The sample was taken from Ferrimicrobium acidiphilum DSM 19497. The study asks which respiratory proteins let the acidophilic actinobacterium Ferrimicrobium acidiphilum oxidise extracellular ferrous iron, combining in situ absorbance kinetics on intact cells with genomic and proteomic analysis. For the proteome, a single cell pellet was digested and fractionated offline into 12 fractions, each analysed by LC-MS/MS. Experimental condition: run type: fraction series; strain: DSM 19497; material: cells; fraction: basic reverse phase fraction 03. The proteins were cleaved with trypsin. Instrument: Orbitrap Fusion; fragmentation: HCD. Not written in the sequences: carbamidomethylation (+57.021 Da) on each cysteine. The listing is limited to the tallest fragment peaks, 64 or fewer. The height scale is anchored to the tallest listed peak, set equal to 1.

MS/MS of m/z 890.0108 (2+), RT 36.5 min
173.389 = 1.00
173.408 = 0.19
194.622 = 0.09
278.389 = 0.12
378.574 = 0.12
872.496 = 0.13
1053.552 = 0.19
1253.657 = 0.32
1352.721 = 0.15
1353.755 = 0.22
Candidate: LVTIVSIQQVSADHLR
Probability: 60%
Also possible: -
Fragment annotation:
173.389 = 1.00 "none"
173.408 = 0.19 "none"
194.622 = 0.09 "none"
278.389 = 0.12 "none"
378.574 = 0.12 "none"
872.496 = 0.13 "none"
1053.552 = 0.19 "y9"
1253.657 = 0.32 "y11"
1352.721 = 0.15 "y12"
1353.755 = 0.22 "none"